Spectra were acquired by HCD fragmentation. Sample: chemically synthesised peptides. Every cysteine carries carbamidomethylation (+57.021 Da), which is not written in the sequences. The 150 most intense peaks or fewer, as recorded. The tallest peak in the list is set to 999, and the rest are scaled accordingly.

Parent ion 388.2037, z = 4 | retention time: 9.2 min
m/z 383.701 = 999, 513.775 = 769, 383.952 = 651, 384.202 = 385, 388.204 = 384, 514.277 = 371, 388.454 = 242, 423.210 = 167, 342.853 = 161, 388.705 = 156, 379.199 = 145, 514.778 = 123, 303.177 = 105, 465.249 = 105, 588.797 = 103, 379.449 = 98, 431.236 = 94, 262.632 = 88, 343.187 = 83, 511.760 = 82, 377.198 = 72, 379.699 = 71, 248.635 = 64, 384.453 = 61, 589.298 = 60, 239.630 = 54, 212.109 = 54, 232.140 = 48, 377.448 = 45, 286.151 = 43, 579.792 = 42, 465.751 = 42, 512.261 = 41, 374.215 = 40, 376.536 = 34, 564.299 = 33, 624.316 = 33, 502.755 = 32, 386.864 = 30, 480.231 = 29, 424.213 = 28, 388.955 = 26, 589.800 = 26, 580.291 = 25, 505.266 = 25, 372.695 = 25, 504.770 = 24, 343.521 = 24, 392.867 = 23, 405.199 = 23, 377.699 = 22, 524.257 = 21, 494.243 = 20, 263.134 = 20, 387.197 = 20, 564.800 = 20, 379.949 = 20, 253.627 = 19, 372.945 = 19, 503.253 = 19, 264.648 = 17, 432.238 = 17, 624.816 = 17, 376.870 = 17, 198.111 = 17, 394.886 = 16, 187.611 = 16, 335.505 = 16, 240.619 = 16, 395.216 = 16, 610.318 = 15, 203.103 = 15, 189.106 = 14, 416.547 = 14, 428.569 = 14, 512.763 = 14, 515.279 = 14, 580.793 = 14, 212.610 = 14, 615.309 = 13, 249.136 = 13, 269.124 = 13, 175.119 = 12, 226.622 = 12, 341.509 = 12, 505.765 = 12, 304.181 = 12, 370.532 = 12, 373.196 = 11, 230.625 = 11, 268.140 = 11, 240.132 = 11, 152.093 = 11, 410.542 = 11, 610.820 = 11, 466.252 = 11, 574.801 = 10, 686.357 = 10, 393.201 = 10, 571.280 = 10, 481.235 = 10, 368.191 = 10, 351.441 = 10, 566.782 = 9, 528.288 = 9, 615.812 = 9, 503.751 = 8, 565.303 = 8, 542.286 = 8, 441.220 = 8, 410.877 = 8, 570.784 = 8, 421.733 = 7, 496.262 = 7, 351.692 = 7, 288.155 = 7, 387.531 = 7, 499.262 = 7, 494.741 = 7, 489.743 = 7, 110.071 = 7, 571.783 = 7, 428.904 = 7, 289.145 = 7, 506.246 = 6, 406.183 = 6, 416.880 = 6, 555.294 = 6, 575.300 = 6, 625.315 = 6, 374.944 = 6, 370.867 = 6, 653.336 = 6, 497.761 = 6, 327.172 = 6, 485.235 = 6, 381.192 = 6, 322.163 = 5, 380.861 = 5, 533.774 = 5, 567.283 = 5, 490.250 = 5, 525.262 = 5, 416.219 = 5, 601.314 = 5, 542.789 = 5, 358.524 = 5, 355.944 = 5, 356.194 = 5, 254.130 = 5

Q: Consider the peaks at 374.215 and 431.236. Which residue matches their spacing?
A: Gap: 57.021 | Match: glycine (G) | Residue mass: 57.021

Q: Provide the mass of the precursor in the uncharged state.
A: A neutral mass of 1548.786 Da follows from (m/z − 1.00728) × 4.

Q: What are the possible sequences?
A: ERHTPSRTGPGAAGR [very high]

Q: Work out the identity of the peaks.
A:
175.12	y1
232.14	y2
303.18	y3
152.09	y3^2
374.22	y4
187.61	y4^2
431.24	y5
528.29	y6
264.65	y6^2
686.36	y8
421.73	y9^2
465.25	y10^2
513.78	y11^2
342.85	y11^3
564.30	y12^2
376.54	y12^3
355.94	y14^4
286.15	b2
423.21	b3
212.11	b3^2
524.26	b4
262.63	b4^2
511.76	b9^2
341.51	b9^3
588.80	b11^2
392.87	b11^3
624.32	b12^2
416.55	b12^3
504.77	y11-18^2
505.27	y11-17^2
555.29	y12-18^2
268.14	b2-18
269.12	b2-17
405.20	b3-18
406.18	b3-17
203.10	b3-18^2
506.25	b4-18
253.63	b4-18^2
502.76	b9-18^2
579.79	b11-18^2
615.31	b12-18^2
496.26	a4
383.70	prec-18^4
383.95	prec-17^4
388.20	prec^4
395.22	RHT internal
499.26	PSRTG internal
110.07	immonium H
212.61	b3^2 iso1
254.13	b4-18^2 iso1
263.13	b4^2 iso1
304.18	y3 iso1
343.19	y11^3 iso1
343.52	y11^3 iso2
356.19	y14^4 iso1
376.87	y12^3 iso1
384.20	prec-17^4 iso1
384.45	prec-17^4 iso2
388.45	prec^4 iso1
388.71	prec^4 iso2
388.96	prec^4 iso3
393.20	b11^3 iso1
416.88	b12^3 iso1
424.21	b3 iso1
432.24	y5 iso1
465.75	y10^2 iso1
466.25	y10^2 iso2
503.25	b9-18^2 iso1
503.75	b9-18^2 iso2
505.77	y11-17^2 iso1
512.26	b9^2 iso1
512.76	b9^2 iso2
514.28	y11^2 iso1
514.78	y11^2 iso2
515.28	y11^2 iso3
525.26	b4 iso1
564.80	y12^2 iso1
565.30	y12^2 iso2
580.29	b11-18^2 iso1
580.79	b11-18^2 iso2
589.30	b11^2 iso1
589.80	b11^2 iso2
615.81	b12-18^2 iso1
624.82	b12^2 iso1
625.32	b12^2 iso2